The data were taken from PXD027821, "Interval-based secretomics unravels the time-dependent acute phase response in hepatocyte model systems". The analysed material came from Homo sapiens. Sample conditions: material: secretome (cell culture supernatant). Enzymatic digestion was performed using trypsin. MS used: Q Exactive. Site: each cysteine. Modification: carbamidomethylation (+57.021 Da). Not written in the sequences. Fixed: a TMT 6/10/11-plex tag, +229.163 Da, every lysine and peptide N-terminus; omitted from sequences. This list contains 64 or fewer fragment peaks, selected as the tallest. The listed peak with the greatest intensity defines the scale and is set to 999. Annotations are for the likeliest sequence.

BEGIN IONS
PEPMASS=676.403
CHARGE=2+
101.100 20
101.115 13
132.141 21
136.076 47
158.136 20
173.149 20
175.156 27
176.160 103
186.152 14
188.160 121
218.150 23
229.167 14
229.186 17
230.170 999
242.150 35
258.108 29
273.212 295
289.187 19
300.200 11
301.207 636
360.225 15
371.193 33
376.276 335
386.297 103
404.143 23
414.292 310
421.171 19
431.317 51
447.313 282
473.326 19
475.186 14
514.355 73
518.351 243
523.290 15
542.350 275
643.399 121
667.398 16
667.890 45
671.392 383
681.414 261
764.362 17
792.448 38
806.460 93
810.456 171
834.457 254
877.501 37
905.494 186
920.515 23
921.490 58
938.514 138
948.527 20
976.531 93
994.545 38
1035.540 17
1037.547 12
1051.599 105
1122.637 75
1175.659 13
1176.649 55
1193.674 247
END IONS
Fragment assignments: y1 +K (376.276), y2 +A (447.313), y3 +A (518.351), y4 +Y (681.414), y5 +E (810.456), y6 +Q (938.514), y7 +L (1051.599), b1 +A (301.207), b2 +L (414.292), b3 +Q (542.350), b4 +E (671.392), b5 +Y (834.457), b6 +A (905.494), b7 +A (976.531), y5-18 (792.448), y6-17 (921.490), a1 (273.212), a2 (386.297), a3 (514.355), a4 (643.399), a5 (806.460), a6 (877.501), parent-18^2 (667.398), parent-17^2 (667.890), int LQ (242.150), int QE (258.108), int LQE (371.193), int QEY (421.171), immonium Y (136.076), cleaved tag (230.170)
Putative peptide: ALQEYAAK [very strong]
PTMs: only the fixed ones
Molecular formula: C56[13C]8H104N12[15N]2O17
Explained intensity: 84%
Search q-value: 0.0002
Protein's organism: Homo sapiens